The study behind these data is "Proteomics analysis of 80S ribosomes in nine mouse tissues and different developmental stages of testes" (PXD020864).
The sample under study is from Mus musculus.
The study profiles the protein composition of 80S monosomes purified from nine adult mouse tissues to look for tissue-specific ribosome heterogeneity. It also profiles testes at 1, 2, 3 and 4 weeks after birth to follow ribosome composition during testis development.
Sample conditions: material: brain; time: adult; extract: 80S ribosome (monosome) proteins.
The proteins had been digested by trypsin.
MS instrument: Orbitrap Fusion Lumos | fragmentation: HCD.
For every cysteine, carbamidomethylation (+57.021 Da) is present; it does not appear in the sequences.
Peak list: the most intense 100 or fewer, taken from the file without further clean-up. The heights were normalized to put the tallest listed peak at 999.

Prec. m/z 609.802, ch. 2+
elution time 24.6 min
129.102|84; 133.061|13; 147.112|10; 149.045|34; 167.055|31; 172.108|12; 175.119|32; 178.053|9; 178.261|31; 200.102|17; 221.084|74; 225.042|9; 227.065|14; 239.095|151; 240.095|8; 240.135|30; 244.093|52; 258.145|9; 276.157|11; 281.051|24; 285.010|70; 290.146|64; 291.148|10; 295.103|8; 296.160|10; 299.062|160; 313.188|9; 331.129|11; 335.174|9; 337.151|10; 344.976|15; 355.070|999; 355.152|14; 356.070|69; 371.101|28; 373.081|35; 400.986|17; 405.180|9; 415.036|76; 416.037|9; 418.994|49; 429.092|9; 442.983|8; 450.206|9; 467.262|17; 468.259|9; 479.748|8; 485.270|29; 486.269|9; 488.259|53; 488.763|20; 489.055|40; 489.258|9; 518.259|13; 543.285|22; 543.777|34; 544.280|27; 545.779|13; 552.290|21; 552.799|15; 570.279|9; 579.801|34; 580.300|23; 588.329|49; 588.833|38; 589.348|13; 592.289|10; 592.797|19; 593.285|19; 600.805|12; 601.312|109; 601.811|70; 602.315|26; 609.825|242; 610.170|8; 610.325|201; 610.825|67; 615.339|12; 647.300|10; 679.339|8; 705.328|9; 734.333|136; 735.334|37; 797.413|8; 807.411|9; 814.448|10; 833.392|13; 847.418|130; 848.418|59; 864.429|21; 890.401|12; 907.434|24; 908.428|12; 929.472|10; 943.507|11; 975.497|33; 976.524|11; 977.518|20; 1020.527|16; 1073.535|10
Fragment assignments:
175.12 → y1+
290.15 → y2+
518.26 → y4+
647.30 → y5+
734.33 → y6+
847.42 → y7+
488.26 → y8++
552.29 → y9++
244.09 → b2+
485.27 → b4+
479.75 → y8-NH3++
543.29 → y9-H2O++
543.78 → y9-NH3++
227.07 → b2-NH3+
467.26 → b4-H2O+
797.41 → b7-NH3+
291.15 → y2+ 13C
486.27 → b4+ 13C
488.76 → y8++ 13C
544.28 → y9-NH3++ 13C
735.33 → y6+ 13C
848.42 → y7+ 13C
ID: DQKLSELDDR
Match confidence: 0.99
Alternative assignments: none close
Modified residues: none; Calculated mass: 1217.5888 Da; Explained intensity: 19%; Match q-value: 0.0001; Precursor neutral mass: 1217.589 Da; Order not fixed by the main ion series: L7-D8